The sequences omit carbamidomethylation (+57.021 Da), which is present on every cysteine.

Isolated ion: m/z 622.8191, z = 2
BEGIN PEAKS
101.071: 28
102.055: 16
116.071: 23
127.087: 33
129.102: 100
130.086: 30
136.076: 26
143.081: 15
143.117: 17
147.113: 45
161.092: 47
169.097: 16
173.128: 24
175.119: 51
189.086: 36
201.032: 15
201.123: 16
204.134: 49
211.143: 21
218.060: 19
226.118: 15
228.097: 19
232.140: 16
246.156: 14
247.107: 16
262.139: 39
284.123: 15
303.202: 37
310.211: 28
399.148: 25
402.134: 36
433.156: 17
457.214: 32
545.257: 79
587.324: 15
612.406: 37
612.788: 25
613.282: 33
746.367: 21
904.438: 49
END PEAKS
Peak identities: 147.113 y1 | 204.134 y2 | 303.202 y3 | 612.406 y6 | 218.060 b2 | 129.102 y1-18 | 130.086 y1-17 | 101.071 imm Q | 102.055 imm E
Hits:
1. GCTGQEPLVVGK: high, 90%
Mods: only the fixed ones
Monoisotopic mass: 1243.6231 Da
Precursor mass error: +0.5 ppm
Bond coverage: 5 of 11
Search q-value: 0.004
Species: Phaeodactylum tricornutum

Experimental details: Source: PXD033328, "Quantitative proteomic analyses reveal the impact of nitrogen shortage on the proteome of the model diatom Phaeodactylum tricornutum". Sample: Phaeodactylum tricornutum. Experimental condition: strain: Pt1 CCMP2561; material: cells; time: 7 days. Proteolytic enzyme: trypsin. Peptides were fragmented with HCD and the spectra were recorded on Q Exactive HF.